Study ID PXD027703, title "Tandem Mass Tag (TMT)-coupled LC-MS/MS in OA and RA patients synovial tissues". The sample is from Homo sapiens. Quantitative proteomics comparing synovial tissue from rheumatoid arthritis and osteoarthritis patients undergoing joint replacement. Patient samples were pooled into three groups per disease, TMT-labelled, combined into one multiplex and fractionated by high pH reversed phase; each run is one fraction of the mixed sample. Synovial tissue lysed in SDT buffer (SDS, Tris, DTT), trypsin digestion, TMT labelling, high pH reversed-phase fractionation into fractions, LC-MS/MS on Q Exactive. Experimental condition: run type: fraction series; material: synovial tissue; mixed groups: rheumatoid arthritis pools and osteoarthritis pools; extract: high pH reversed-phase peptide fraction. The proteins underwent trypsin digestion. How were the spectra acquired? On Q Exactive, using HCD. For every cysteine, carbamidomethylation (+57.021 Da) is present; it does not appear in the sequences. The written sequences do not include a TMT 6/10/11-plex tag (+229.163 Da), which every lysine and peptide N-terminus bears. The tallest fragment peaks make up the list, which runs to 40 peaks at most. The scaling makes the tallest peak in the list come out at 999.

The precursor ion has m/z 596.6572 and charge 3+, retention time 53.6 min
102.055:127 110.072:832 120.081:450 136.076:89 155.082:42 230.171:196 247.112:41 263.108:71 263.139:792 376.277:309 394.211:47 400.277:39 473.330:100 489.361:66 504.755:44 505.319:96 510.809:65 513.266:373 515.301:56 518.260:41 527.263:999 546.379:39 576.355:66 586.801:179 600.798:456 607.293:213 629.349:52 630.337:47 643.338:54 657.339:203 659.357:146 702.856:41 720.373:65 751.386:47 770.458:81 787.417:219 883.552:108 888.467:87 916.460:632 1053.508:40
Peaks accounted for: {"263.139": "y2", "659.357": "b4", "787.417": "b5", "916.460": "b6", "527.263": "b7^2+", "600.798": "b8^2+", "657.339": "b9^2+", "518.260": "b7-H2O^2+", "888.467": "a6", "102.055": "imm(E)", "110.072": "imm(H)", "120.081": "imm(F)", "230.171": "whole tag"}
Rank 1: VNSEQEHFLIVPF, 99%
Formula: C81[13C]4H127N18[15N]O23
Precursor error: +2.3 ppm
Explained intensity: 68%
Backbone bonds with an ion: 7 of 12
Protein: Alpha-adducin (ADD1, P35611)
Protein's organism: Homo sapiens
Measured neutral mass: 1786.950 Da
Peptide ends: one end was not made by the enzyme
Order taken from the database: V1-E4, I10-V11, P12-F13